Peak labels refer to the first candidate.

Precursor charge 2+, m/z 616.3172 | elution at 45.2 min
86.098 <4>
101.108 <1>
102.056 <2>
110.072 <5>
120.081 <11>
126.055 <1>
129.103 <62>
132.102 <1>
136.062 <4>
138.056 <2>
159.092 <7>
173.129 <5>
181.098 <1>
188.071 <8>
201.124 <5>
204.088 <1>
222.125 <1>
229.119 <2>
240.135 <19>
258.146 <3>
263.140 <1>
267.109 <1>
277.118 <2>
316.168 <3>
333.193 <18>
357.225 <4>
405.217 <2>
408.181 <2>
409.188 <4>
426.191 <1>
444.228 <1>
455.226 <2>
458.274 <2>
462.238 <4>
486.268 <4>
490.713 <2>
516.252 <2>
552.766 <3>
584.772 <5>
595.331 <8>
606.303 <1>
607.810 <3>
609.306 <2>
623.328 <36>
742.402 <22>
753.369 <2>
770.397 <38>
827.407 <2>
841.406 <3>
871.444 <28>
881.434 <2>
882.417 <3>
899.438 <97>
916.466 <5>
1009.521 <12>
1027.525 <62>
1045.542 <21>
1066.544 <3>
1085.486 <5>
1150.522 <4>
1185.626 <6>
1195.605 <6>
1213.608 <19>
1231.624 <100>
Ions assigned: 1231.624: p | 899.438: b7 | 1027.525: b8 | 770.397: b6 | 623.328: b5 | 871.444: a7 | 742.402: a6 | 240.135: internal EK-H2O | 333.193: y2 | 1009.521: b8-H2O | 120.081: immonium F | 595.331: a5 | 159.092: immonium W | 201.124: b2 | 110.072: immonium H | 173.129: a2 | 86.098: immonium L/I | 486.268: b4 | 462.238: y3 | 357.225: b3 | 258.146: internal EK | 316.168: y2-NH3 | 882.417: b7-NH3 | 607.810: p-NH3++ | 609.306: y4 | 458.274: a4 | 277.118: internal FE | 516.252: y7++ | 881.434: b7-H2O | 102.056: immonium E | 405.217: internal FEK | 753.369: b6-NH3 | 444.228: y3-H2O | 606.303: b5-NH3 | 101.108: immonium K | 267.109: internal EH
Top hit: SLREHFEKW (confidence 99%)
Monoisotopic mass: 1230.6146 Da
Protein: Heterogeneous nuclear ribonucleoprotein A3 (HNRNPA3, P51991)
Taxon: Homo sapiens
Observed mass: 1230.620 Da
Stretches of unproven order: S1-L2

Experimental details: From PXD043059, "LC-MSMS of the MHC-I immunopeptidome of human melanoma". The sample originates from Homo sapiens. The sample: extract: MHC class I immunoprecipitated peptides. No protease was used to prepare these peptides. The instrument was orbitrap.